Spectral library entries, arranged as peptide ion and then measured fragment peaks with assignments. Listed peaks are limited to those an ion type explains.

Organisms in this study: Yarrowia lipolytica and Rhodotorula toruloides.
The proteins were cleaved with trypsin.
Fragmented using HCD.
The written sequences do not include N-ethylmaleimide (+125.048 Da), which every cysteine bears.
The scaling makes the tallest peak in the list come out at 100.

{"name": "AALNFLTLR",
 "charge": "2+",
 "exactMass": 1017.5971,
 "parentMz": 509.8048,
 "mz": [115.086,120.080,143.081,157.133,175.118,185.128,200.139,228.134,234.123,256.165,262.118,288.203,299.171,353.182,370.208,372.223,375.203,382.227,389.250,429.764,430.256,438.768,446.238,465.773,489.281,500.250,500.800,501.292,502.335,517.276,649.402,746.418,763.445,859.501,876.527,930.545,947.565],
 "intensity": [16,11,16,4,9,3,2,17,2,10,2,7,3,3,5,1,5,3,29,2,2,12,1,1,2,4,3,3,44,5,60,8,100,9,40,1,4],
 "assignment": ["a2","imm F","b2","int AL-CO","y1","int AL","int LN-CO","int LN","int NF-CO","b3","int NF","y2","int ALN","b4-NH3","b4","y3-NH3","int LNF","y6²⁺","y3","y7-H2O²⁺","y7-NH3²⁺","y7²⁺","int ALNF","y8-NH3²⁺","a5","b5-NH3","precursor-H2O²⁺","precursor-NH3²⁺","y4","b5","y5","y6-NH3","y6","y7-NH3","y7","y8-NH3","y8"]}
Confidence in the match: very strong